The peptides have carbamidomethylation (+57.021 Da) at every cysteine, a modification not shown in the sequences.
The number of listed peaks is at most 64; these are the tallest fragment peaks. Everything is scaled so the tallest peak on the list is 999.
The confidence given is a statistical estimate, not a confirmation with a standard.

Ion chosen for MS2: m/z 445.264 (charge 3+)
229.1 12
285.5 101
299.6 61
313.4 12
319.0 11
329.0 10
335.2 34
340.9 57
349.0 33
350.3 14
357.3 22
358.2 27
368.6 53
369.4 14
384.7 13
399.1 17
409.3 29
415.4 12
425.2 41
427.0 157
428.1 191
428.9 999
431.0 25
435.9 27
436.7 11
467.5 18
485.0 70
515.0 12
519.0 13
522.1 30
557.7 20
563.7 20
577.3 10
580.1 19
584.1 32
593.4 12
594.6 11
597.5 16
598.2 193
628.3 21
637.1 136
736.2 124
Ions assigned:
m/z 299.6: b6++
m/z 349.0: b7++
m/z 368.6: y6++
m/z 425.2: y7++
m/z 485.0: b5
m/z 522.1: y4
m/z 598.2: b6
m/z 637.1: y5
m/z 736.2: y6
Top candidate: GSKVLIVDDFLK (0.90)
Molecular formula: C62H104N14O18 | Calculated mass: 1332.7653 Da | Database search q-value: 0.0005 | Taxon: Trichococcus patagoniensis | Neutral mass: 1332.770 Da | Stretches of unproven order: G1-L5, D9-K12

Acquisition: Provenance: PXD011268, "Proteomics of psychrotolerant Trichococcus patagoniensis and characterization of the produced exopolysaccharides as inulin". Sample from Trichococcus patagoniensis. Digestion enzyme: trypsin. Fragmentation was carried out by CID, with LTQ Orbitrap as the instrument. Fragment masses are of low resolution, good to about 0.5 m/z.